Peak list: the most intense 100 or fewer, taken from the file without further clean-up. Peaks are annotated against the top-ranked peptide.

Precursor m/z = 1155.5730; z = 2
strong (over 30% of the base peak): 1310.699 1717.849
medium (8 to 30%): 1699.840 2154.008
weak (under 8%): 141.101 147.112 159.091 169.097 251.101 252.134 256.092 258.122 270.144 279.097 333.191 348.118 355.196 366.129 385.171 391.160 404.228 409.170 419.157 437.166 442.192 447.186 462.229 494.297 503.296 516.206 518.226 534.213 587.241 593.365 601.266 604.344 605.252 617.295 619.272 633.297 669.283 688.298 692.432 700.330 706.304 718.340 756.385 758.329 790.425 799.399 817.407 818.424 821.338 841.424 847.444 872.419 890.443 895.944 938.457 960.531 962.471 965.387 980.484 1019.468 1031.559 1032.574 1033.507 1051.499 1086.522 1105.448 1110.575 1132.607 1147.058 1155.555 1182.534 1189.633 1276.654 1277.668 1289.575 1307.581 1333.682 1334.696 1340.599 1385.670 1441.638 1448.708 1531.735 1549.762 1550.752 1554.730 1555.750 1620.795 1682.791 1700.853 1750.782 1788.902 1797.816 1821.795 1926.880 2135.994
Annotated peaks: y17+ 1717.85; y21+ 2154.01; y17-H2O+ 1699.84; y14+ 1448.71; y7+ 847.44; y11+ 1189.63; y5+ 604.34; y13+ 1333.68; y3+ 404.23; y15+ isotope 1550.75; y21-H2O+ 2135.99; y15+ 1549.76; y13+ isotope 1334.70; y8+ 960.53; y2+ 333.19; int(YDS) 366.13; int(PATD) 385.17; y18+ 1788.90; int(YDS-H2O) 348.12; int(YD) 279.10; y16+ 1620.80; y9+ 1031.56; y6+ 790.43; y10+ 1132.61; y4+ 503.30; int(YDSA) 437.17; int(AP) 169.10; imm(W) 159.09; y12+ 1276.65; y1+ 147.11; y12+ isotope 1277.67; int(PAT) 270.14; y19++ 938.46; int(PAT-H2O) 252.13; int(AP-CO) 141.10; y15-H2O+ 1531.74; y17-H2O+ isotope 1700.85; int(YD-CO) 251.10; int(PATDG) 442.19; precursor++ 1155.56; int(AW) 258.12
Top candidate: RYDSAPATDGSGTALGWTVAWK (very likely)
Mods: none
Bond coverage: 20 of 21
Protein match: Streptavidin (P22629)
Residues: 83-104
Taxon: Streptomyces avidinii
Cleavage: one end was not made by the enzyme
Order not shown by the fragments: Y2-D3

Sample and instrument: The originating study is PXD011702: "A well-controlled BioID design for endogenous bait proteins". Sample origin: Homo sapiens. The sample: strain: HCT116; material: cells; treatment: doxorubicin and biotin; dose: doxorubicin 1 µM; biotin 50 µM; time: 24 h; medium: McCoy's 5A with dialyzed FBS; extract: streptavidin enrichment of biotinylated proteins. Digest: trypsin. The instrument used was Q Exactive. Charge deconvolution was applied to those fragments whose charge was readable.